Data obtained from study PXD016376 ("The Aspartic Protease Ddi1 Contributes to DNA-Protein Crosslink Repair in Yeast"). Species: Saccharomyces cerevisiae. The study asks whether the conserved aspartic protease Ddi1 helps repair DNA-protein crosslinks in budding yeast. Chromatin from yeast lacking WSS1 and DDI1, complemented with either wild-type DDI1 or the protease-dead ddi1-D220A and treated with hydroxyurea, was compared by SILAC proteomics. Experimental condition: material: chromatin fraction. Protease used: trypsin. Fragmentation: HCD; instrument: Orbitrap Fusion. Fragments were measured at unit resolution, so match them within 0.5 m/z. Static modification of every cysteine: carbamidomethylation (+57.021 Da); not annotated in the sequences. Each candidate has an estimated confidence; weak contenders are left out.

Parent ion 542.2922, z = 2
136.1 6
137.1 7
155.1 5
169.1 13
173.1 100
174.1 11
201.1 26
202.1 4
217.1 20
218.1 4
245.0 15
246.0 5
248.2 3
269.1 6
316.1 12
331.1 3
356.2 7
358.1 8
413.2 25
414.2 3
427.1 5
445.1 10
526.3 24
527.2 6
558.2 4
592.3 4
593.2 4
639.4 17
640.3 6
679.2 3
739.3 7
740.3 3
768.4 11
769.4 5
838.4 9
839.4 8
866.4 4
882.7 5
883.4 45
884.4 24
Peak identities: y1 +K(+8) at 155.1, y2 +N at 269.1, y3 +S at 356.2, y4 +G at 413.2, y5 +I at 526.3, y6 +I at 639.4, y7 +E at 768.4, y8 +D at 883.4, b2 +SL at 201.1, b3 +D at 316.1, b4 +E at 445.1, b5 +I at 558.2, y1-H2O at 137.1, y8-NH3 at 866.4, b4-H2O at 427.1, a2 at 173.1, y4+i at 414.2, y5+i at 527.2, y6+i at 640.3, y7+i at 769.4, y8+i at 884.4
Top hit: SLDEIIGSNK(+8) - firm, 99%
Modifications: a heavy SILAC label on K10
Mass error: -0.1 ppm
Explained intensity: 72%
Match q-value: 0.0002
Source protein: RNA annealing protein YRA1 (YRA1, Q12159)
Protein's organism: Saccharomyces cerevisiae
Measured neutral mass: 1082.570 Da